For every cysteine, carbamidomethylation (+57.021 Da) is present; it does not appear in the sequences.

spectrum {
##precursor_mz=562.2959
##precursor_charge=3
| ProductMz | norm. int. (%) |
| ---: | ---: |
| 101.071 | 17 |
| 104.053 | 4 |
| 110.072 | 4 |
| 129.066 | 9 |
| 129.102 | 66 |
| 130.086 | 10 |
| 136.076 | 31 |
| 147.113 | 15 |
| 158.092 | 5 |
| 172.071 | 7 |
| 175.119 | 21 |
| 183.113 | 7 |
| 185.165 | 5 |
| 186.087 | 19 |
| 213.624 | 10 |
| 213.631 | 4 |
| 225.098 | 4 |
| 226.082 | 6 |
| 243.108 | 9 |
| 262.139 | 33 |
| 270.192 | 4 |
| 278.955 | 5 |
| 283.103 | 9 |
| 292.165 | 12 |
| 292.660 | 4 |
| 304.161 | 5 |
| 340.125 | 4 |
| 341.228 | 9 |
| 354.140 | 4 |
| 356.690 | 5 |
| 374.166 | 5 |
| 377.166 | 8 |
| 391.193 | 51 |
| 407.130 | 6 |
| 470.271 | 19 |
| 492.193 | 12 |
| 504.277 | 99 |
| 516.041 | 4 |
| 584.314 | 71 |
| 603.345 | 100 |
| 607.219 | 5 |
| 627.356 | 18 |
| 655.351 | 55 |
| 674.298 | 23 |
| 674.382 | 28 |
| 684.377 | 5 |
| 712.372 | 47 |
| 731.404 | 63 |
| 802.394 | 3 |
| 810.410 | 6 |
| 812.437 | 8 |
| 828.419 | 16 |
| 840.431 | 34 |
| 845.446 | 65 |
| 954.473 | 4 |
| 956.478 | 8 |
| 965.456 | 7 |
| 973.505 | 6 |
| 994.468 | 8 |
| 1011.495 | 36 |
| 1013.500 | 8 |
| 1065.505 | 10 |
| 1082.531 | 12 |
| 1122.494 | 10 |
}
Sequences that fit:
1) RIAENAGQNGAVISER | very high
Modified residues: none
Calculated mass: 1683.8652 Da
Mass error: +0.4 ppm
Share of listed intensity explained: 74%
Backbone bonds with an ion: 14 of 15
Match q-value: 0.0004
Protein's organism: Synechocystis sp.
Precursor neutral mass: 1683.866 Da
Order taken from the database: R1-I2
Peak assignments:
- 175.119: y1
- 304.161: y2
- 391.193: y3
- 504.277: y4
- 603.345: y5
- 674.382: y6
- 731.404: y7
- 845.446: y8
- 973.505: y9
- 270.192: b2
- 341.228: b3
- 470.271: b4
- 584.314: b5
- 292.660: b5^2
- 655.351: b6
- 712.372: b7
- 356.690: b7^2
- 840.431: b8
- 954.473: b9
- 1011.495: b10
- 1082.531: b11
- 158.092: y1-NH3
- 374.166: y3-NH3
- 828.419: y8-NH3
- 956.478: y9-NH3
- 1013.500: y10-NH3
- 994.468: b10-NH3
- 1065.505: b11-NH3
- 627.356: a6
- 684.377: a7
- 812.437: a8
- 129.066: internal-AG
- 172.071: internal-NG
- 186.087: internal-NA
- 243.108: internal-QN
- 101.071: Imm-Q

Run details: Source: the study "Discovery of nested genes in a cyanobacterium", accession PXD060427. The sample material stems from Synechocystis sp. PCC 6803. The enzyme used for digestion was trypsin. Instrument of acquisition: Q Exactive HF. Fragment peaks have been charge-reduced to 1+ wherever their charge could be determined.